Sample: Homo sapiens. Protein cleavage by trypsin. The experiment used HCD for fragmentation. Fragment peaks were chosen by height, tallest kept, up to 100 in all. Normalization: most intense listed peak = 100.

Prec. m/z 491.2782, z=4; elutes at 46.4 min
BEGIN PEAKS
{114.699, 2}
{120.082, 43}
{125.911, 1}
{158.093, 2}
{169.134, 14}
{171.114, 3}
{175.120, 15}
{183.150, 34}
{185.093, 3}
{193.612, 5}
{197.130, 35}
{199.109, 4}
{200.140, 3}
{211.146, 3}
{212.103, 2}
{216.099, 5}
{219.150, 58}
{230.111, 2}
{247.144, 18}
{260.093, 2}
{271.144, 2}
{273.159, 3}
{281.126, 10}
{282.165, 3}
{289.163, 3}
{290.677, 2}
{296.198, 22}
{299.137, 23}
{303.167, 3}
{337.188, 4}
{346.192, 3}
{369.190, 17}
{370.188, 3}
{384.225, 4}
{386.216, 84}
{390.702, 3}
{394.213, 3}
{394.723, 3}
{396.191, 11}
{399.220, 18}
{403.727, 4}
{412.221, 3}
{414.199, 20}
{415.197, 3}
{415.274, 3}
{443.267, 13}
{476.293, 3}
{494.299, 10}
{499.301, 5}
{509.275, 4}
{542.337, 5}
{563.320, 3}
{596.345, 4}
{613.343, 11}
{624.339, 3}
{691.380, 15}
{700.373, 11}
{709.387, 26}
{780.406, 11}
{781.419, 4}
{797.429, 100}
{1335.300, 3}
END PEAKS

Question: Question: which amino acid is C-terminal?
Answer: R, that is, arginine.

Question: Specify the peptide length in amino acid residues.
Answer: Number of residues: 18.

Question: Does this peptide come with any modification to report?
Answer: No, none to report.

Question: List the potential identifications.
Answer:
- FVPVVPTSQPIPSNIPNR (confidence 99%)

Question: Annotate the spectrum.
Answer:
y(7)	797.429
y(3)	386.216
a(2)	219.150
F immonium	120.082
int VP	197.130
int PI-CO	183.150
int PSN	299.137
int VPV	296.198
int PTSQ	414.199
b(2)	247.144
y(7)^2	399.220
y(3)-NH3	369.190
y(1)	175.120
int VP-CO	169.134
b(4)	443.267
y(7)-NH3	780.406
y(5)	613.343
y(6)	700.373
int PSN-H2O	281.126
int PVVPT	494.299
b(5)	542.337
int SQ	216.099
y(3)^2	193.612
y(4)	499.301
int PT	199.109
int PIPSN	509.275
int IPSN	412.221
int PTSQPI	624.339
int PI	211.146
y(7)-NH3^2	390.702
a(4)	415.274
y(2)	289.163
int PS	185.093
int PT-CO	171.114
int PN	212.103
y(1)-NH3	158.093

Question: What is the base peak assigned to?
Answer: The signal at m/z 797.429 corresponds to y(7), namely the last 7 residues (PSNIPNR), charge 1+.

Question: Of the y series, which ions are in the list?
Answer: y1, y2, y3, y4, y5, y6 and y7.

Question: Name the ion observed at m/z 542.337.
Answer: Identity of m/z 542.337: b(5) - the first 5 residues (FVPVV), charge 1+.

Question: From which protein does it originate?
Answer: E3 ubiquitin-protein ligase RNF166 (RNF166, Q96A37), residues 130 to 147.